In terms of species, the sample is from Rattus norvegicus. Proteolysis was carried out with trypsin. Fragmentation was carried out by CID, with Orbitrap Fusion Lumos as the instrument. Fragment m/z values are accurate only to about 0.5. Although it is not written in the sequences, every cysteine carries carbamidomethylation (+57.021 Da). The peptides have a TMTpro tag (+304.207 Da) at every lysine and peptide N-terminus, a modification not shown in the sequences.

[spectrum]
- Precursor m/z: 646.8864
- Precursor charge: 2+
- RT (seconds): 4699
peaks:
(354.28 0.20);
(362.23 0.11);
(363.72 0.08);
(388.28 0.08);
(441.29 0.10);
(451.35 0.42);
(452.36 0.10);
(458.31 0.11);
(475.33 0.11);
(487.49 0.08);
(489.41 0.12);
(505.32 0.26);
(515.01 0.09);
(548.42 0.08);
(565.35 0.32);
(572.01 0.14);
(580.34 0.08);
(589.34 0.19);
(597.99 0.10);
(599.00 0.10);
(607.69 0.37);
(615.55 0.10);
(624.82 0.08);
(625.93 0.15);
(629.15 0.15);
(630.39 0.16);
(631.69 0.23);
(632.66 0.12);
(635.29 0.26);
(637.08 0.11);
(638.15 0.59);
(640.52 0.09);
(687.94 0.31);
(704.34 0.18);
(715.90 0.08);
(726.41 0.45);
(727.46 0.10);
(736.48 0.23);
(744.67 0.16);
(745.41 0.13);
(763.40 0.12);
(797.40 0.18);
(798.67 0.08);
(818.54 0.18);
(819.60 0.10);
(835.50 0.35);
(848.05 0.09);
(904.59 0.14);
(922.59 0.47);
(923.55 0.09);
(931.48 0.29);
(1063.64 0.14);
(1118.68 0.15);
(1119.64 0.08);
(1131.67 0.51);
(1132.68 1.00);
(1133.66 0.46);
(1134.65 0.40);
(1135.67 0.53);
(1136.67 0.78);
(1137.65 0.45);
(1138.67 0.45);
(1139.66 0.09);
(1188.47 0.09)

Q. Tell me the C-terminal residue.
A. R (arginine).

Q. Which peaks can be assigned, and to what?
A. 458.31 = y4, 704.34 = y6, 931.48 = y8, 362.23 = b1, 475.33 = b2, 589.34 = b3, 736.48 = b4, 835.50 = b5, 922.59 = b6, 1118.68 = b8, 354.28 = y3-NH3, 441.29 = y4-NH3, 904.59 = b6-H2O, 818.54 = y7 or b5-NH3, 638.15 = precursor-H2O++, 923.55 = b6 isotope, 1119.64 = b8 isotope

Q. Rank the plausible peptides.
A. GINFVSPVR
Match probability: 99%
Could also be: none close